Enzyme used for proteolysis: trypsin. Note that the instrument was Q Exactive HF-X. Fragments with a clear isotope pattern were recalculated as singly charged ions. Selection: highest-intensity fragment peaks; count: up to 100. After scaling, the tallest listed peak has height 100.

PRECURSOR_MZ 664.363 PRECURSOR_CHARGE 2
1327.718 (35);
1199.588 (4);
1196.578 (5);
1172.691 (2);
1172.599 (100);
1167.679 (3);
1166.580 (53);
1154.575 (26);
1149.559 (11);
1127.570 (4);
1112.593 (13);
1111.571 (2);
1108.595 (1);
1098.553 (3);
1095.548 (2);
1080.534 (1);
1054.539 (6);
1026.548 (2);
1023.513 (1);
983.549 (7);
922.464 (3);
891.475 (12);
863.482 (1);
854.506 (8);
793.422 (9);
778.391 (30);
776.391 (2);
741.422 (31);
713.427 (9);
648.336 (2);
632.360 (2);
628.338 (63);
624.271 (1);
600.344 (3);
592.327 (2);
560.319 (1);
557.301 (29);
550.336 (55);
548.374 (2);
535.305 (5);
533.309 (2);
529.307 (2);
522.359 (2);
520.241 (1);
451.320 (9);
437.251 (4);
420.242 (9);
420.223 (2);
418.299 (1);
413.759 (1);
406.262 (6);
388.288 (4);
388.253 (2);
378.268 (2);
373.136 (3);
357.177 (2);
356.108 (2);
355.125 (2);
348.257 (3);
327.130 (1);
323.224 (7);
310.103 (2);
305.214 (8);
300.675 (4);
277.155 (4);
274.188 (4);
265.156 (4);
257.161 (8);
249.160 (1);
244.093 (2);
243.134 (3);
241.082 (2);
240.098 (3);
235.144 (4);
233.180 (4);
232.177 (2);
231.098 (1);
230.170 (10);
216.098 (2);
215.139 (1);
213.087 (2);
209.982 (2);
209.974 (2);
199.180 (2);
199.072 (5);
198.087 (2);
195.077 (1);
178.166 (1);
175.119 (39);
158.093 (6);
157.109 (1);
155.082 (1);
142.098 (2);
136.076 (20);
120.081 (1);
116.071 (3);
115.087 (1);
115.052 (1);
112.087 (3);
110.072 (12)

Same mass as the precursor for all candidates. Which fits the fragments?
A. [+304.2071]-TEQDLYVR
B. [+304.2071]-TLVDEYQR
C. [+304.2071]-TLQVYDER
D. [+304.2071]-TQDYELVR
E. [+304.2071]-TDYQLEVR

Final answer: A, [+304.2071]-TEQDLYVR. Matched b and y ions per candidate: 11 for A, 3 for B, 3 for C, 5 for D and 5 for E.

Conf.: high
Interpreted peaks:
R-17 immonium: 112.087
Y immonium: 136.076
y1-18: 157.109
y1-17: 158.093
y1: 175.119
y2-17: 257.161
y2: 274.188
intact tag: 305.214
int. EQD-18: 355.125
int. QDL: 357.177
int. EQD: 373.136
a1: 378.268
b1: 406.262
y3-17: 420.223
y3: 437.251
int. QDLY: 520.241
y4-17: 533.309
b2: 535.305
y4: 550.336
y5-17: 648.336
y6-17: 776.391
b4: 778.391
y6: 793.422
a5: 863.482
b5: 891.475
y7: 922.464
a6: 1026.548
b6: 1054.539
precursor: 1327.718